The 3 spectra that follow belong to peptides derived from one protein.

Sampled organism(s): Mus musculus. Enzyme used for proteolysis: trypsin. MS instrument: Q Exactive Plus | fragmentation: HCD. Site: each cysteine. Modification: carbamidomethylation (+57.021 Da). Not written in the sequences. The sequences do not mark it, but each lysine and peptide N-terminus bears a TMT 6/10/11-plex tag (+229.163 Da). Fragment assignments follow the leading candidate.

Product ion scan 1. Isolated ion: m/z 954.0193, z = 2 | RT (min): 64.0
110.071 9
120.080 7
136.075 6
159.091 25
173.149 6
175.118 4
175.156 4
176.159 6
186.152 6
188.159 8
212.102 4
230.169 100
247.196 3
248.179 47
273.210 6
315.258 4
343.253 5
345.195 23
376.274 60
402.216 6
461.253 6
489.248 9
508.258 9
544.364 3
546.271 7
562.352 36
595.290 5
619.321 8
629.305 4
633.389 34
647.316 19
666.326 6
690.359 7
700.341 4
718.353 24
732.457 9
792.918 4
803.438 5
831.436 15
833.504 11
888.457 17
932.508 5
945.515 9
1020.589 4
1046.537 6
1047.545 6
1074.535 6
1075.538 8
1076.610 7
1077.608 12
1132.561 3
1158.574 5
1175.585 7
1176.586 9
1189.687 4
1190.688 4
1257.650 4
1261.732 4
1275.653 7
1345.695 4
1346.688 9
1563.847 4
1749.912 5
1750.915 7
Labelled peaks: 376.274 = y1 +K; 562.352 = y2 +W; 633.389 = y3 +A; 732.457 = y4 +V; 833.504 = y5 +T; 1076.610 = y7 +GW; 1189.687 = y8 +L; 345.195 = b1 +D; 402.216 = b2 +G; 489.248 = b3 +S; 546.271 = b4 +G; 647.316 = b5 +T; 718.353 = b6 +A; 831.436 = b7 +L; 888.457 = b8 +G; 1074.535 = b9 +W; 1175.585 = b10 +T; 1345.695 = b12 +VA; 629.305 = b5-H2O; 700.341 = b6-H2O; 461.253 = a3; 619.321 = a5; 690.359 = a6; 803.438 = a7; 1046.537 = a9; 945.515 = prec-NH3++; 159.091 = imm W; 230.169 = whole tag; 1047.545 = a9 M+1; 1075.538 = b9 M+1; 1176.586 = b10 M+1; 1190.688 = y8 M+1
Match: DGSGTALGWTVAWK (very high)

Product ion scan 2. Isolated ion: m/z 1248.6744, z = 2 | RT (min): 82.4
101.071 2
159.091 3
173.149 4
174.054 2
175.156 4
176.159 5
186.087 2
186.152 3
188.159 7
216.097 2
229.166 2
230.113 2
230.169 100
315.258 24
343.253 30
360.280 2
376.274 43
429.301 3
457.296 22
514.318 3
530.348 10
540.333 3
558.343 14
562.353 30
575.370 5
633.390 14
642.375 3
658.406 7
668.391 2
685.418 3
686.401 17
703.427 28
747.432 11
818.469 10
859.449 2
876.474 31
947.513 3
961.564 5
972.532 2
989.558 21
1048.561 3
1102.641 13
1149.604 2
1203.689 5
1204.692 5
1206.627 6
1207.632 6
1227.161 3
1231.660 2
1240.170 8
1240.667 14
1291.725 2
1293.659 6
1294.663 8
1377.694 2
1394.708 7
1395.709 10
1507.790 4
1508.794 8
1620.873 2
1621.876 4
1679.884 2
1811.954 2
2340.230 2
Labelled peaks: 376.274 = y1 +K; 562.353 = y2 +W; 633.390 = y3 +A; 747.432 = y4 +N; 818.469 = y5 +A; 947.513 = y6 +E; 1048.561 = y7 +T; 1149.604 = y8 +T; 1206.627 = y9 +G; 1293.659 = y10 +S; 1394.708 = y11 +T; 1507.790 = y12 +L; 1620.873 = y13 +L; 343.253 = b1 +I; 457.296 = b2 +N; 558.343 = b3 +T; 686.401 = b4 +Q; 876.474 = b5 +W[Trp->Kynurenin]; 989.558 = b6 +L; 1102.641 = b7 +L; 1203.689 = b8 +T; 540.333 = b3-H2O; 668.391 = b4-H2O; 859.449 = b5-NH3; 972.532 = b6-NH3; 315.258 = a1; 429.301 = a2; 530.348 = a3; 658.406 = a4; 961.564 = a6; 1240.170 = prec-NH3++; 186.087 = int AN; 216.097 = int NT; 230.113 = int TQ; 101.071 = imm Q; 159.091 = imm W; 230.169 = whole tag; 1204.692 = b8 M+1; 1207.632 = y9 M+1; 1240.667 = prec-NH3++ M+1; 1294.663 = y10 M+1; 1395.709 = y11 M+1; 1508.794 = y12 M+1; 1621.876 = y13 M+1
Match: INTQW[Trp->Kynurenin]LLTSGTTEANAWK (high)

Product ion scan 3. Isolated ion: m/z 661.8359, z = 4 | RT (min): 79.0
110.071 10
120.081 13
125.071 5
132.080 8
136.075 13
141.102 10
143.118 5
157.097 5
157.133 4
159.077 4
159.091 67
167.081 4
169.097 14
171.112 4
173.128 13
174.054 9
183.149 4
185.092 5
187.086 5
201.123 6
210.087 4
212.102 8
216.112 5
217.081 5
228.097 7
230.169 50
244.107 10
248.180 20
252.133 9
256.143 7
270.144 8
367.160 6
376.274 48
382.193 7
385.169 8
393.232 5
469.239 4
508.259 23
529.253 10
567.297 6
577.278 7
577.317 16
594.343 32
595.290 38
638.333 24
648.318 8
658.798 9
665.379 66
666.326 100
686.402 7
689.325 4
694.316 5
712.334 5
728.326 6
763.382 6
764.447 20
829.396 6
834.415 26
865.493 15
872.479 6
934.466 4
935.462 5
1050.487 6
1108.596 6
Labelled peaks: 376.274 = y1 +K; 594.343 = y2 +W[Dioxidation]; 665.379 = y3 +A; 764.447 = y4 +V; 865.493 = y5 +T; 1108.596 = y7 +GW; 393.232 = b1 +Y; 508.259 = b2 +D; 595.290 = b3 +S; 666.326 = b4 +A; 763.382 = b5 +P; 834.415 = b6 +A; 935.462 = b7 +T; 1050.487 = b8 +D; 577.317 = y2-NH3; 577.278 = b3-H2O; 648.318 = b4-H2O; 567.297 = a3; 638.333 = a4; 141.102 = int AP-CO; 143.118 = int LG-CO; 159.077 = int SA; 169.097 = int AP; 171.112 = int LG; 173.128 = int TV-CO; 201.123 = int TV; 216.112 = int GW-CO; 217.081 = int TD; 244.107 = int GW; 252.133 = int PAT-H2O; 270.144 = int PAT; 385.169 = int PATD; 136.075 = imm Y; 159.091 = imm W; 230.169 = whole tag
Match: YDSAPATDGSGTALGWTVAW[Dioxidation]K (high)

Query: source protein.
Streptavidin (P22629, Streptomyces avidinii).

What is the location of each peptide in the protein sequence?
YDSAPATDGSGTALGWTVAWK (84-104), DGSGTALGWTVAWK (91-104), INTQWLLTSGTTEANAWK (128-145).

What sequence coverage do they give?
Residues covered: 39; residues in the protein: 183; coverage: 21%.